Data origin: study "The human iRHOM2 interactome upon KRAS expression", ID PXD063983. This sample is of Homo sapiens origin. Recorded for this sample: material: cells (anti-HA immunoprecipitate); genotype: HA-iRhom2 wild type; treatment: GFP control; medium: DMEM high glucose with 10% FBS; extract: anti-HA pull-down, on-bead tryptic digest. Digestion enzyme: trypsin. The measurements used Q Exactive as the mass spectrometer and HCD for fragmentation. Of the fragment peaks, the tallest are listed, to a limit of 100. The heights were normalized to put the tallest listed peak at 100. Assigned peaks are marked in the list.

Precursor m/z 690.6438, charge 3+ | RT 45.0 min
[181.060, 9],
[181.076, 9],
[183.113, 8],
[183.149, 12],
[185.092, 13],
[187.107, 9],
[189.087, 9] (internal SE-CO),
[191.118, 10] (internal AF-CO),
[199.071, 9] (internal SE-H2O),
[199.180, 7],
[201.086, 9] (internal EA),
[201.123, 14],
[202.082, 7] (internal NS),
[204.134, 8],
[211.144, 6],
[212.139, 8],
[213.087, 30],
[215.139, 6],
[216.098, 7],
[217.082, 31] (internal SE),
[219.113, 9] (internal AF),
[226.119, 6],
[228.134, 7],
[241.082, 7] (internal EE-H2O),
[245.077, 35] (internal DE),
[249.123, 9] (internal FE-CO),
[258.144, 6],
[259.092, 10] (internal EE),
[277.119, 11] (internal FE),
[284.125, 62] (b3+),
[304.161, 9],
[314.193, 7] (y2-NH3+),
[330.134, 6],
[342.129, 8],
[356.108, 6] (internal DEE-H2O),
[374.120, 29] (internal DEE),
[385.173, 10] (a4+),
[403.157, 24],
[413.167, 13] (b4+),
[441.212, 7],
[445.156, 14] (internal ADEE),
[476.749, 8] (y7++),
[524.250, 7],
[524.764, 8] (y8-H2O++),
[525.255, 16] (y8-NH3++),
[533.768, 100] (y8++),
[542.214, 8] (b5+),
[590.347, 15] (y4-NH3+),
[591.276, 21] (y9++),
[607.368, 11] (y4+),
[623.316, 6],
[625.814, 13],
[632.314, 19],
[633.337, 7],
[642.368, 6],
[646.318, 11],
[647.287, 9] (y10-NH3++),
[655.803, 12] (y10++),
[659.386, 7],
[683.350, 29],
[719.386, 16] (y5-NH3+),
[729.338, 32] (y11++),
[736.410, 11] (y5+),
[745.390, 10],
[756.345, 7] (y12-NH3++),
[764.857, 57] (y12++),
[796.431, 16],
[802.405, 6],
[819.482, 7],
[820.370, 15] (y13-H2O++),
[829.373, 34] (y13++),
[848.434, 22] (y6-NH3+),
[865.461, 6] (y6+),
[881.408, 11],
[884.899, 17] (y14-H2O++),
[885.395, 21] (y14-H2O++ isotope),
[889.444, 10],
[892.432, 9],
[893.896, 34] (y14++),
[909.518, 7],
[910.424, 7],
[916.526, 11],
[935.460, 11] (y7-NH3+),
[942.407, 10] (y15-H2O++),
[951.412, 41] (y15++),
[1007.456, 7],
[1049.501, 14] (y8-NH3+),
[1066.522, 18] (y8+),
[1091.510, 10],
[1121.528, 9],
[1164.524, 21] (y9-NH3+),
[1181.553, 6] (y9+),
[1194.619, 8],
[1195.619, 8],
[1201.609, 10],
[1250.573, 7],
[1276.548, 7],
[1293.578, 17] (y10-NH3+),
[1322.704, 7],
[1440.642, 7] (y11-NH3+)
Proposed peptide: (+26)-AADEEAFEDNSEEYIRR [probable]
Modified residues: an acetaldehyde adduct on the N-terminus
Monoisotopic mass: 2068.8974 Da
Error: +5.9 ppm
Matched intensity: 65%
Cleavages seen: 12 of 16
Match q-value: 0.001
Taxon: Homo sapiens
Neutral mass: 2068.910 Da
Order not shown by the fragments: A1-A2, Y14-R17